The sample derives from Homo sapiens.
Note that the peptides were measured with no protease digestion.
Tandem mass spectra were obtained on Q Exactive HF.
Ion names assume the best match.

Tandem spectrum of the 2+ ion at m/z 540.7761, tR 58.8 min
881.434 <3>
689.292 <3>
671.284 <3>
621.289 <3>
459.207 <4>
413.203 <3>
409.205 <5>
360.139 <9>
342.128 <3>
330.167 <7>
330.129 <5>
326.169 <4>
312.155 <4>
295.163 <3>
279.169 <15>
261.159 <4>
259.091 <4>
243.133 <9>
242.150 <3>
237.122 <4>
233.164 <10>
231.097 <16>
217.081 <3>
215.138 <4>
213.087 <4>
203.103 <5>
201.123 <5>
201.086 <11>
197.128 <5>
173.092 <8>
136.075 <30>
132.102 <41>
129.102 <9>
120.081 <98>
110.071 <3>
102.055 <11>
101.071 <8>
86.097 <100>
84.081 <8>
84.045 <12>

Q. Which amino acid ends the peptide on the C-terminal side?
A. Leucine or isoleucine, L/I.

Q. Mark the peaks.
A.
- 84.045: E-18 immonium
- 86.097: L/I immonium
- 102.055: E immonium
- 120.081: F immonium
- 132.102: y1
- 201.123: int VT
- 203.103: a2
- 213.087: b2-18
- 215.138: int EI-28
- 231.097: b2
- 243.133: int EI
- 259.091: int EE
- 261.159: y2-18
- 279.169: y2
- 312.155: b3-18
- 330.167: b3
- 342.128: int TEE-18
- 360.139: int TEE
- 413.203: b4-18
- 459.207: int EVTE
- 671.284: b6-18
- 689.292: b6

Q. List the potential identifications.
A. TEVTEEIFL (99%)

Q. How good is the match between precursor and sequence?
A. The deviation from the calculated m/z of 540.7766 is -0.9 ppm.

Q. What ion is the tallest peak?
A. The annotation at m/z 86.097 is L/I immonium, which stands for the immonium ion of leucine or isoleucine.

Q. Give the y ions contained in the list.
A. y1 and y2.

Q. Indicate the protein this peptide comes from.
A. Desumoylating isopeptidase 1 (DESI1, Q6ICB0), residues 77 to 85.